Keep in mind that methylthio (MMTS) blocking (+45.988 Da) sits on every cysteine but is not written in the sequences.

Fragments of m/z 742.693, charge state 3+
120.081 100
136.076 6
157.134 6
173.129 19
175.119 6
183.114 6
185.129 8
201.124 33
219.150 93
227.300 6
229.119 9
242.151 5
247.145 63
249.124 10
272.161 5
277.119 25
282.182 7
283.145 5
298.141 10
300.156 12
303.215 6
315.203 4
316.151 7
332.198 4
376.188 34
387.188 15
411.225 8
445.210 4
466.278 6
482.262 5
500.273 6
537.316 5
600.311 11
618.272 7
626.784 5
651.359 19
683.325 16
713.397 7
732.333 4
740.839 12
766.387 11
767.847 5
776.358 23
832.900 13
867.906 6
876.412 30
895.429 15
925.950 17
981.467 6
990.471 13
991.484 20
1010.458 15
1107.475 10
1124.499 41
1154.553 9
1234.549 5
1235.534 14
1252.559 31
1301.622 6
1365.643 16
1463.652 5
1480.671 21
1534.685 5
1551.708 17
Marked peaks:
- 303.215: y2
- 466.278: y3
- 537.316: y4
- 651.359: y5
- 766.387: y6
- 895.429: y7
- 1010.458: y8
- 1124.499: y9
- 1252.559: y10
- 626.784: y10++
- 1365.643: y11
- 683.325: y11++
- 1480.671: y12
- 740.839: y12++
- 1551.708: y13
- 776.358: y13++
- 832.900: y14++
- 876.412: y15++
- 925.950: y16++
- 990.471: y17++
- 247.145: b2
- 376.188: b3
- 1107.475: y9-NH3
- 1234.549: y10-H2O
- 1235.534: y10-NH3
- 618.272: y10-NH3++
- 1463.652: y12-NH3
- 732.333: y12-NH3++
- 1534.685: y13-NH3
- 767.847: y13-NH3++
- 867.906: y15-NH3++
- 981.467: y17-H2O++
- 219.150: a2
- 157.134: int LA-CO
- 173.129: int SL-CO
- 183.114: int SL-H2O
- 185.129: int LA
- 201.124: int SL
- 229.119: int EV
- 242.151: int LQ
- 249.124: int FE-CO
- 272.161: int SLA
- 277.119: int FE
- 298.141: int EVS-H2O
- 300.156: int LAD
- 316.151: int EVS
- 387.188: int SLAD
- 120.081: immonium F
- 136.076: immonium Y
Leading candidate: VFEVSLADLQNDEDNAYRK (0.99)
Elemental formula: C96H148N26O35
Bonds covered: 16 of 18
Organism: Arabidopsis thaliana
Observed mass: 2225.057 Da

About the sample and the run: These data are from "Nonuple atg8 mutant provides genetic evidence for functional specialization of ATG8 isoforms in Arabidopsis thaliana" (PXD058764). Sample species: Arabidopsis thaliana. The enzyme used for digestion was trypsin. Data were collected with HCD fragmentation on Orbitrap Exploris 480.